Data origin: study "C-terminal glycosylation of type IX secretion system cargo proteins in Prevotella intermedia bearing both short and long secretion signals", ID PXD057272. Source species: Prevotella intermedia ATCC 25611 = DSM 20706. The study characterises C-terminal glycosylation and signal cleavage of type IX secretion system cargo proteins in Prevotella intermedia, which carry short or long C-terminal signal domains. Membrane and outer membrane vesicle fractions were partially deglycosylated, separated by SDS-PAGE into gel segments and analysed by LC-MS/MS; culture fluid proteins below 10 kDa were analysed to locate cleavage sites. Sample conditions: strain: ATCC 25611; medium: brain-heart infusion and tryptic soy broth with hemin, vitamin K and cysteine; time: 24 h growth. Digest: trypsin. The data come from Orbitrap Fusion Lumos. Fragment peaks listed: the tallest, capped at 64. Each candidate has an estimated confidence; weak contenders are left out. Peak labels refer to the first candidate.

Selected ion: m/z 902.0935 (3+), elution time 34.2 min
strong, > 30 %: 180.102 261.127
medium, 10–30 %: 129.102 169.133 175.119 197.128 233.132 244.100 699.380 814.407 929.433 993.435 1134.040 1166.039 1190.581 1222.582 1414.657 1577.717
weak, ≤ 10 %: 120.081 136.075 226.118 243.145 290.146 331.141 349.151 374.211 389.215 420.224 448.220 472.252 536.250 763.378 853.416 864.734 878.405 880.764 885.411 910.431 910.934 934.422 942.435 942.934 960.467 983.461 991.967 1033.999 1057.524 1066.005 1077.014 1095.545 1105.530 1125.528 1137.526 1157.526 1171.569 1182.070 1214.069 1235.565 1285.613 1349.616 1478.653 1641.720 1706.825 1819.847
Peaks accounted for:
120.081 → imm F
136.075 → imm Y
175.119 → y1
197.128 → b2-CH4SO
233.132 → a2
261.127 → b2
290.146 → y2
349.151 → internal GGSF
374.211 → b3
389.215 → y3
448.220 → internal SFVN
472.252 → y4-CH4SO
536.250 → y4
699.380 → y6-CH4SO
763.378 → y6
814.407 → y7-CH4SO
853.416 → y14-CH4SO^2
878.405 → y7
880.764 → precursor-CH4SO^3
885.411 → y14^2
910.431 → y15-CH4SO^2
910.934 → y15-CH4SO^2 13C
929.433 → y8-CH4SO
942.435 → y15^2
942.934 → y15^2 13C
983.461 → y16-NH3^2
991.967 → y16^2
993.435 → y8
1057.524 → y9-CH4SO
1105.530 → y19-CH4SO^2
1134.040 → y20-CH4SO^2
1137.526 → y19^2
1157.526 → y20-NH3^2
1166.039 → y20^2
1171.569 → y10-CH4SO
1190.581 → y21-CH4SO^2
1214.069 → y21-NH3^2
1222.582 → y21^2
1235.565 → y10
1285.613 → y11-CH4SO
1349.616 → y11
1414.657 → y12-CH4SO
1478.653 → y12
1577.717 → y13-CH4SO
1641.720 → y13
Candidates, best first: {"IM(ox)LGGSFVNKYENNKDDNIM(ox)VDR": 0.99}
Mods: oxidation on M2 and oxidation on M20
Chemical formula: C114H182N32O40S2
Theoretical neutral mass: 2703.2633 Da
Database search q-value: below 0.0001
Order not fixed by the main ion series: I1-M2, G5-F7, N14-K15, N18-I19